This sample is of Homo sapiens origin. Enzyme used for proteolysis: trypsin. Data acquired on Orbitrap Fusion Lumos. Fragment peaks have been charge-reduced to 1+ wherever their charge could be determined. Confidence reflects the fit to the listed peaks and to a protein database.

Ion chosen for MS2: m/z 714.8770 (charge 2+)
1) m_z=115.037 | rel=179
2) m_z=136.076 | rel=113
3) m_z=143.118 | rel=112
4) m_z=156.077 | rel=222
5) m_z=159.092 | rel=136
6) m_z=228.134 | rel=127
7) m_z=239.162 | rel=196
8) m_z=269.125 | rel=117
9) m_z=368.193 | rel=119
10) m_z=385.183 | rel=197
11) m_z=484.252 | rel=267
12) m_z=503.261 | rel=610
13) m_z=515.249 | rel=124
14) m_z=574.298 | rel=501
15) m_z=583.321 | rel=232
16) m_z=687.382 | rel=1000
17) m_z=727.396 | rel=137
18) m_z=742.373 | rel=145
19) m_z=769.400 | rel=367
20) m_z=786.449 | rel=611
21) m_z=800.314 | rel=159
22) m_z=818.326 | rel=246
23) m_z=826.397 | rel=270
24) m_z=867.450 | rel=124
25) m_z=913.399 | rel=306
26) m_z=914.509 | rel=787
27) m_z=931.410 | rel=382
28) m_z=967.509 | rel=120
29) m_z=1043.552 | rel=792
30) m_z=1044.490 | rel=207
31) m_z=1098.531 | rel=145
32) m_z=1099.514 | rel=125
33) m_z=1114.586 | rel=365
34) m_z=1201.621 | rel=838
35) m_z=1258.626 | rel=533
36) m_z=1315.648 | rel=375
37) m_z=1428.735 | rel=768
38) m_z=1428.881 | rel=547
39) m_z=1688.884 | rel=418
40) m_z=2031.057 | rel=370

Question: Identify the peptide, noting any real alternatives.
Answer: GAVSAEQVIAGFNR(+10.01) (prob. 99%)

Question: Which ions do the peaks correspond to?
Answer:
m/z 503.261: y4
m/z 574.298: y5
m/z 687.382: y6
m/z 786.449: y7
m/z 914.509: y8
m/z 1043.552: y9
m/z 1114.586: y10
m/z 1201.621: y11
m/z 228.134: b3
m/z 515.249: b6
m/z 742.373: b8
m/z 368.193: b5-H2O

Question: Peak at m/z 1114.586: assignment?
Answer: m/z: 1114.586 | Ion: y10 | Description: the last 10 residues (AEQVIAGFNR), charge 1+